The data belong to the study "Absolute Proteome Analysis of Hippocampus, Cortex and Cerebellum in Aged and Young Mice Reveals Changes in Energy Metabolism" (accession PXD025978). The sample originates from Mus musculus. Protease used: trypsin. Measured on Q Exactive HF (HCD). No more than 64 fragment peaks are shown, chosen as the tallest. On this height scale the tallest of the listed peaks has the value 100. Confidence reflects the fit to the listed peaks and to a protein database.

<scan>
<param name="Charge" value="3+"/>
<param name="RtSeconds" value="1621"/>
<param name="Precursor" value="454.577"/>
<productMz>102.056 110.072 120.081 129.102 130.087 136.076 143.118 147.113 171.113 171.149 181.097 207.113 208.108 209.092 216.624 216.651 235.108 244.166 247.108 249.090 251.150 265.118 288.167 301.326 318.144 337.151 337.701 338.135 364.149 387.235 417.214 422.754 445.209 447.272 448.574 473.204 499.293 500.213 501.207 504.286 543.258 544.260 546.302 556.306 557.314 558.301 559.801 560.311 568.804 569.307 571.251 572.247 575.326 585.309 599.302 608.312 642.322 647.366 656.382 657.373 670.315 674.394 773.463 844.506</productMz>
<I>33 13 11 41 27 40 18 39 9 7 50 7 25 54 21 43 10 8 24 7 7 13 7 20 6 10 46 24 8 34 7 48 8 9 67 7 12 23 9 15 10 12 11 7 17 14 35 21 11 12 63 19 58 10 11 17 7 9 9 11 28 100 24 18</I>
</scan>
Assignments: 102.06 immonium E; 129.10 y1-H2O; 130.09 y1-NH3; 136.08 immonium Y; 143.12 internal AV-CO; 147.11 y1; 171.11 internal AV; 207.11 internal YA-CO; 208.11 b2-H2O; 209.09 b2-NH3; 235.11 internal YA; 288.17 y5++; 337.15 b3-H2O; 337.70 y6++; 338.14 b3-NH3; 364.15 internal EYA; 387.24 y7++; 422.75 y8++; 447.27 y4; 448.57 prec-H2O+++; 500.21 b4-H2O; 504.29 y9++; 557.31 y5-H2O; 558.30 y5-NH3; 559.80 y10-H2O++; 568.80 y10++; 569.31 y10++ isotope; 571.25 b5-H2O; 575.33 y5; 599.30 b11-H2O++; 608.31 b11++; 656.38 y6-H2O; 657.37 y6-NH3; 670.32 b6-H2O; 674.39 y6; 773.46 y7; 844.51 y8
Ranking:
1) QPEYAVVQRGSK 99%
Formula: C59H96N18O19; Calculated mass: 1360.7099 Da; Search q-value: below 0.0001; From protein: Neuronal cell adhesion molecule (Nrcam, Q810U4); Position in protein: 545-556; Organism: Mus musculus; Observed mass: 1360.709 Da